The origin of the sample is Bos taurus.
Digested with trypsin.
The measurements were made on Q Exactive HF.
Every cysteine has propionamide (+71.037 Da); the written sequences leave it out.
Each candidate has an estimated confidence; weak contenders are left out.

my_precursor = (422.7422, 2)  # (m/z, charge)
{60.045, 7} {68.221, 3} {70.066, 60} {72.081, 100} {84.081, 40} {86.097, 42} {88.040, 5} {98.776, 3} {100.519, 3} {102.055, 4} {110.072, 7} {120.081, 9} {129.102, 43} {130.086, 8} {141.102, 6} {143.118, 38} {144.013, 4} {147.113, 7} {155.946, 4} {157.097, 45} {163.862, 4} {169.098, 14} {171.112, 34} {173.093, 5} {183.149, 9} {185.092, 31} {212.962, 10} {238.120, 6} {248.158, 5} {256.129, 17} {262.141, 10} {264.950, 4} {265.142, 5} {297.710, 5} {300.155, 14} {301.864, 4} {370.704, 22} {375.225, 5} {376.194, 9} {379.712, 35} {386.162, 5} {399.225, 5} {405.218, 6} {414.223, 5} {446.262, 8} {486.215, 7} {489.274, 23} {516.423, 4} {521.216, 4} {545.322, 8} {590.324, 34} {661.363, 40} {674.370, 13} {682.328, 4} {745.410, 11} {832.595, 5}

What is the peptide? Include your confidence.
VAEVALDK [high, 99%]

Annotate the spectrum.
immonium V = 72.081, y1-H2O = 129.102, immonium L/I = 86.097, immonium K-NH3 = 84.081, a2 = 143.118, b2 = 171.112, b3 = 300.155, y6 = 674.370, y7 = 745.410, y2 = 262.141, y5 = 545.322, y4 = 446.262, y1-NH3 = 130.086, y1 = 147.113, b4 = 399.225, precursor-NH3^2 = 414.223, immonium D = 88.040, y3 = 375.225, immonium E = 102.055

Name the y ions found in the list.
y1, y2, y3, y4, y5, y6 and y7.

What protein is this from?
Thialysine N-epsilon-acetyltransferase (SAT2, Q7PCJ8), residues 113 to 120.